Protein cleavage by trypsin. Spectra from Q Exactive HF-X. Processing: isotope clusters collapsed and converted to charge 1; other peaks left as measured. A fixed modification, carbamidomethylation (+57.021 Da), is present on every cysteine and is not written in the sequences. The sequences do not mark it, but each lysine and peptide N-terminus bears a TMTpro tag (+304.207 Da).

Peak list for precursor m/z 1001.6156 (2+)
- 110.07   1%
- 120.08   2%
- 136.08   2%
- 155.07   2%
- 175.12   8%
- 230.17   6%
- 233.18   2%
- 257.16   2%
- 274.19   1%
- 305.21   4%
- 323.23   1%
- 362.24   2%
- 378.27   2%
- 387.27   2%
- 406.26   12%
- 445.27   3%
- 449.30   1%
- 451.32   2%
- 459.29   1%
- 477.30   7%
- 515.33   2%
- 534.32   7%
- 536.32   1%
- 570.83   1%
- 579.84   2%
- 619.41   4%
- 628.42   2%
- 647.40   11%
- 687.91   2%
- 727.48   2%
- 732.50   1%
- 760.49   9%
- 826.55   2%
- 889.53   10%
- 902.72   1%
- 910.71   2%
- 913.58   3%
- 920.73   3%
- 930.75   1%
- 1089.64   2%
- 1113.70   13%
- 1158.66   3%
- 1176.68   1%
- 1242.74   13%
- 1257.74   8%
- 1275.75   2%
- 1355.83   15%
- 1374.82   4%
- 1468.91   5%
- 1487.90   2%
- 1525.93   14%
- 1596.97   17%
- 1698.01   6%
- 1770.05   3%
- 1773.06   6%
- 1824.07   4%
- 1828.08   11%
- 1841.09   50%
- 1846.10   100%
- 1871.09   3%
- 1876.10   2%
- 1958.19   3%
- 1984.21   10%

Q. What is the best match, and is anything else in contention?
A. TAGLLELSSVVLQLVR [high]

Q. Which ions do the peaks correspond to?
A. 175.12 [y1], 257.16 [y2-NH3], 274.19 [y2], 305.21 [cleaved tag], 378.27 [a1], 387.27 [y3], 406.26 [b1], 449.30 [a2], 459.29 [b2-H2O], 477.30 [b2], 515.33 [y4], 534.32 [b3], 619.41 [a4], 628.42 [y5], 647.40 [b4], 727.48 [y6], 732.50 [a5], 760.49 [b5], 826.55 [y7], 889.53 [b6], 913.58 [y8], 1089.64 [b8], 1113.70 [y10], 1158.66 [b9-H2O], 1176.68 [b9], 1242.74 [y11], 1257.74 [b10-H2O], 1275.75 [b10], 1355.83 [y12], 1374.82 [b11], 1468.91 [y13], 1487.90 [b12], 1525.93 [y14], 1596.97 [y15]